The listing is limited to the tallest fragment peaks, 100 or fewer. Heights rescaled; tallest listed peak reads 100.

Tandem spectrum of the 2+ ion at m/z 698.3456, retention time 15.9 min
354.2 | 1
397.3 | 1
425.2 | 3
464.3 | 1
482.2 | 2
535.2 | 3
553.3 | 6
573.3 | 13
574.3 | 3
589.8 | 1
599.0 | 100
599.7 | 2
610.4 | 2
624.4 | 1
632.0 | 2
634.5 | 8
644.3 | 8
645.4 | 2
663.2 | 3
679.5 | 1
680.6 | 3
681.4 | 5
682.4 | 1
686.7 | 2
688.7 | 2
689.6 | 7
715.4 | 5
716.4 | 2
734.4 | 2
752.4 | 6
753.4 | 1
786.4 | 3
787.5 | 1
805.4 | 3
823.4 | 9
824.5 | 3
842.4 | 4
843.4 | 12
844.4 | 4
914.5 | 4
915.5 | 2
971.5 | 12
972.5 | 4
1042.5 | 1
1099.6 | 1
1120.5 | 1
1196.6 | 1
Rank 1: AGAPGAGAGAAAPAEEK
Posterior probability: 99%
Could also be: n/a
PTMs: none
Molecular formula: C58H94N18O22
Calculated mass: 1394.6790 Da
Precursor error: -1.7 ppm
Explained intensity: 88%
Backbone bonds with an ion: 9 of 16
Assigned peaks: 425.2: b6; 482.2: b7; 535.2: b8-H2O; 553.3: b8; 573.3: y5; 574.3: y5 isotope; 599.0: y14^2; 634.5: y15^2; 644.3: y6; 645.4: y6 isotope; 681.4: b10; 682.4: b10 isotope; 689.6: parent-H2O^2; 715.4: y7; 716.4: y7 isotope; 752.4: b11; 753.4: b11 isotope; 786.4: y8; 787.5: y8 isotope; 805.4: b12-H2O; 823.4: b12; 824.5: b12 isotope; 843.4: y9; 844.4: y9 isotope; 914.5: y10; 915.5: y10 isotope; 971.5: y11; 972.5: y11 isotope

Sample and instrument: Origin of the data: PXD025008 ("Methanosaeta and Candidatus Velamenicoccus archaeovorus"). The sample: run type: fraction series; organism: Methanosaeta and Candidatus Velamenicoccus archaeovorus (enrichment culture); material: cells; medium: methanogenic medium with limonene as carbon source; fraction: gel slice 10. Enzyme used for proteolysis: trypsin. The spectra come from LTQ Orbitrap Velos, and fragmentation was by CID. Fragment masses are of low resolution, good to about 0.5 m/z.